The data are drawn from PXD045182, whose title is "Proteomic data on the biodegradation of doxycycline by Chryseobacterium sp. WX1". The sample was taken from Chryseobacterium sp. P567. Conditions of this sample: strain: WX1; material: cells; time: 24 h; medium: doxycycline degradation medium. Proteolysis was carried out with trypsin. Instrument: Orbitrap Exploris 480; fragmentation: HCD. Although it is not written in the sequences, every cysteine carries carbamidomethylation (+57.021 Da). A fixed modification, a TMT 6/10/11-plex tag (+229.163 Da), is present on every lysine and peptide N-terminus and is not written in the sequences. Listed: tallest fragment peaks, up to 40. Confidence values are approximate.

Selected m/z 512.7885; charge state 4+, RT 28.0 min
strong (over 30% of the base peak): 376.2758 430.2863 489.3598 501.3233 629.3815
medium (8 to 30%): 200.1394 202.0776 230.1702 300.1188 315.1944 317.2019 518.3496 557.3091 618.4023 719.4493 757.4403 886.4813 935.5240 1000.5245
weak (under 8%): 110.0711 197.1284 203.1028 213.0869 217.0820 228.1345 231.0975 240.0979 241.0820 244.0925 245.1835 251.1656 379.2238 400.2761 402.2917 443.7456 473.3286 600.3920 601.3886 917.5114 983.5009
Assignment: SIAQQENISETELK
Probability correct: 99%
Other possibilities: none
Formula: C82[13C]8H152N20[15N]2O31
Precursor error: +2.2 ppm
Bond coverage: 12 of 13
Neutral mass: 2047.125 Da
Order taken from the database: S9-E10
Annotated peaks:
int NI-CO	200.14
int ET-CO	203.10
int ET-H2O	213.09
int SE	217.08
int NI	228.13
intact tag	230.17
int ET	231.10
int EN	244.09
y2^2	245.18
b1	317.20
y1	376.28
a2	402.29
b2	430.29
a3	473.33
y2	489.36
b3	501.32
y3-H2O	600.39
a4	601.39
y3	618.40
b4	629.38
y4	719.45
b5	757.44
b6	886.48
y6-H2O	917.51
y6	935.52
b7-NH3	983.50
b7	1000.52